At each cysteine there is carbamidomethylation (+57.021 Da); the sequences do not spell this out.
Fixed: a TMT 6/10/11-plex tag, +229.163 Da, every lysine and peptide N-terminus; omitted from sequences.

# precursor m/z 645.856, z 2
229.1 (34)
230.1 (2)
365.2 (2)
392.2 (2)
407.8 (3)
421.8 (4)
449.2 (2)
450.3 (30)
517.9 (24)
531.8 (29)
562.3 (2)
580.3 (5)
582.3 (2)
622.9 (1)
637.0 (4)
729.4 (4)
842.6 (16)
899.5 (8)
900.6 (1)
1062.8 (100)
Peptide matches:
1) HSQFIGYPI: strong, 95%
Chemical formula: C59[13C]4H92N13[15N]O15
Cleavages seen: 6 of 8
Specificity: one end was not made by the enzyme
Peak identities: {"y2": 229.1, "b6²⁺": 450.3, "b7²⁺": 531.8, "b5": 842.6, "b6": 899.5, "b8²⁺": 580.3, "precursor-H2O²⁺": 637.0, "b4": 729.4, "b5²⁺": 421.8, "y3": 392.2, "y4": 449.2, "b3": 582.3, "b6 isotope": 900.6}

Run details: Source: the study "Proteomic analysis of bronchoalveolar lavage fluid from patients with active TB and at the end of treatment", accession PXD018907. Sample species: Homo sapiens. Recorded for this sample: material: bronchoalveolar lavage fluid supernatant; mixed groups: active TB pretreatment and end of treatment in one TMT set; extract: albumin and IgG depleted, C18 StageTip fractionated peptides; fraction: fraction 5. The enzyme used for digestion was trypsin. The instrument in this experiment was Orbitrap Fusion Lumos; ions were fragmented by CID. Fragment m/z values are accurate only to about 0.5.